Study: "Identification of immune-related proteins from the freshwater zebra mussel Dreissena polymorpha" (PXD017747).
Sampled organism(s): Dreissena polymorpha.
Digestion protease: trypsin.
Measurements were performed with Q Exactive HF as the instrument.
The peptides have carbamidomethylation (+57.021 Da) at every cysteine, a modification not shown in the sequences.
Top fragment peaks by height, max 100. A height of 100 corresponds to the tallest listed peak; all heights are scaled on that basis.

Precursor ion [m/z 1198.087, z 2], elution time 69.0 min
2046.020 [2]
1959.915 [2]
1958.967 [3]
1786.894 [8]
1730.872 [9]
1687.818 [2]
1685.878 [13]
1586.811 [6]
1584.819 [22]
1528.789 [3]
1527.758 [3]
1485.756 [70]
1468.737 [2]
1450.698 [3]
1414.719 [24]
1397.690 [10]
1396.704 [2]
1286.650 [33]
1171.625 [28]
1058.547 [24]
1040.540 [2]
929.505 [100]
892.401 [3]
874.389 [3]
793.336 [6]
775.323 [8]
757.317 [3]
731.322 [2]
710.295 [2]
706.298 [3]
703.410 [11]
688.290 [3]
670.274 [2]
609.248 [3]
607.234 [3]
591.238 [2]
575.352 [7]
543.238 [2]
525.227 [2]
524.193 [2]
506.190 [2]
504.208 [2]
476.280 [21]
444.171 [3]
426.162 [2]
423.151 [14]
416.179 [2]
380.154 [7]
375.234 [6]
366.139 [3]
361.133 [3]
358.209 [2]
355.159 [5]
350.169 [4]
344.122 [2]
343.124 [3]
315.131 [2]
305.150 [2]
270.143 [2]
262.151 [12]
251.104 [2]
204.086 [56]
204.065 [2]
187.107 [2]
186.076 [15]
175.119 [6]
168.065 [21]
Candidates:
  SVYSGDTTVAQDLEPEQVTISR (99%)
Modifications: none
Chemical formula: C101H163N27O40
Calculated mass: 2394.1551 Da
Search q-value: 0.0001
Species: Dreissena polymorpha
Measured neutral mass: 2394.159 Da
Order taken from the database: S1-V2, G5-D6, P15-E16
Annotation: y1 = 175.12 | b2 = 187.11 | internal-YS = 251.10 | y2 = 262.15 | internal-AQD = 315.13 | b3 = 350.17 | internal-PEQ = 355.16 | y3-17 = 358.21 | internal-SGDT = 361.13 | y3 = 375.23 | internal-YSGD = 423.15 | y4 = 476.28 | y5 = 575.35 | b6-18 = 591.24 | b6 = 609.25 | y6 = 703.41 | b7 = 710.30 | b8-18 = 793.34 | b9-18 = 892.40 | y8 = 929.51 | y9-18 = 1040.54 | y9 = 1058.55 | y10 = 1171.63 | y11 = 1286.65 | y12-18 = 1396.70 | y12-17 = 1397.69 | y12 = 1414.72 | y13-17 = 1468.74 | y13 = 1485.76 | y14 = 1584.82 | y15 = 1685.88 | y16 = 1786.89 | y18 = 1958.97 | y19 = 2046.02